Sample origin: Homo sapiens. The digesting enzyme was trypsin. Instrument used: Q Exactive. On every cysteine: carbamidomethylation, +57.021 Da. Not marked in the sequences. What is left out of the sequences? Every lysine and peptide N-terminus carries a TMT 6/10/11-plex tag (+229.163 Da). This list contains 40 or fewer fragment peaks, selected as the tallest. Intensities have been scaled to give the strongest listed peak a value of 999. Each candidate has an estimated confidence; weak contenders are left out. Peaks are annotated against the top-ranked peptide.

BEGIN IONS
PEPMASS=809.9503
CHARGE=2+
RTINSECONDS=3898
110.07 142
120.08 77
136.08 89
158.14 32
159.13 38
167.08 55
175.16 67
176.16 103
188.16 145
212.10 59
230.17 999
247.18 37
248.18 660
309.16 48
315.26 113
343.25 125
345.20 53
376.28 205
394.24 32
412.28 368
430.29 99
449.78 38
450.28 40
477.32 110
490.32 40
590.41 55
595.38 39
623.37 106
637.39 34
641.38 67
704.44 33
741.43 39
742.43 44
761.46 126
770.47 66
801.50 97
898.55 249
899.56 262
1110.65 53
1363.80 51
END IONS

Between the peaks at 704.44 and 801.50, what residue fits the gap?
Subtraction gives 97.06, which matches the residue mass of proline (P) (97.05).

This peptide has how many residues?
10 residues.

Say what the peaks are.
{"376.28": "y1", "477.32": "y2", "590.41": "y3", "704.44": "y4", "801.50": "y5", "898.55": "y6", "449.78": "y6++", "343.25": "b1", "412.28": "b2-H3PO4", "623.37": "b4-H3PO4", "315.26": "a1", "309.16": "internal-PNP", "230.17": "whole tag", "450.28": "y6++ iso1", "899.56": "y6 iso1"}

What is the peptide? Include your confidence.
LS[Phospho]PNPPNLTK (prob. 0.99)

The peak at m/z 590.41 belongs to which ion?
Peak at m/z 590.41, assigned y3: the last 3 residues (LTK), charge 1+.

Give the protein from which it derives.
SWI/SNF-related matrix-associated actin-dependent regulator of chromatin subfamily A member 4 (SMARCA4, P51532), residues 1451 to 1460.

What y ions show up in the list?
y1, y2, y3, y4, y5 and y6.

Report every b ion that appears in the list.
b1.